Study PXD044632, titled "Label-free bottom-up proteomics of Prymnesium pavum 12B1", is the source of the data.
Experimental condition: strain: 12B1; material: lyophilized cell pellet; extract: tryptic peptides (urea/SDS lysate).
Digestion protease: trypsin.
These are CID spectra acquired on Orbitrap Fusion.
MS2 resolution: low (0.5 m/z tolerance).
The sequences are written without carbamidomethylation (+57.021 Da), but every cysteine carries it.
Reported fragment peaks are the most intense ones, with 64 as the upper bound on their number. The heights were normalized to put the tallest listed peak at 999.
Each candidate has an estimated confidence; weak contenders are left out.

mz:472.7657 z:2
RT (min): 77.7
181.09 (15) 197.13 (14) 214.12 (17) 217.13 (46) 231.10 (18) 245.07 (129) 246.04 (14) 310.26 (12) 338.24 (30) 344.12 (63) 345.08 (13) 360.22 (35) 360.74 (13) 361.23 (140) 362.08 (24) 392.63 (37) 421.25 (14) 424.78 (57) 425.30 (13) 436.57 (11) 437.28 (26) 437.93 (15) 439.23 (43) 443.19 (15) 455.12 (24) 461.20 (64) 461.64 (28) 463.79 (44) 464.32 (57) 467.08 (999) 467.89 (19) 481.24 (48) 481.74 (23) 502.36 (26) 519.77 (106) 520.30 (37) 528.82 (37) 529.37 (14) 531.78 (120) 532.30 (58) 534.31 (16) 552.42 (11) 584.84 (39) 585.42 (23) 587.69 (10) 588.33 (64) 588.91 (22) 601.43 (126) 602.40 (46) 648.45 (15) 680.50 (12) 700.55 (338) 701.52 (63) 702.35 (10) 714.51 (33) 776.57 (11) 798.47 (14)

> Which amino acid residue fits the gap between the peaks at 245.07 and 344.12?
The difference is 99.05, which corresponds to valine (V), residue mass 99.07.

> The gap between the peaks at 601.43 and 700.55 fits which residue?
The gap is 99.12, which matches valine (V), residue mass 99.07.

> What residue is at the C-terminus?
It is lysine (K).

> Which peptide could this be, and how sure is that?
DEVVELLK [very likely, 90%]

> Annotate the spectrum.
{"a2+": 217.13, "b2+": 245.07, "b3+": 344.12, "precursor-H2O++": 463.79, "y4+": 502.36, "y5+": 601.43, "y5+ 13C": 602.40, "y6+": 700.55, "y6+ 13C": 701.52}

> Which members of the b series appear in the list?
b2 and b3.

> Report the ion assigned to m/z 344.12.
m/z 344.12, ion b3+, the first 3 residues (DEV), charge 1+.

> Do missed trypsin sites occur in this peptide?
Missed sites: 0.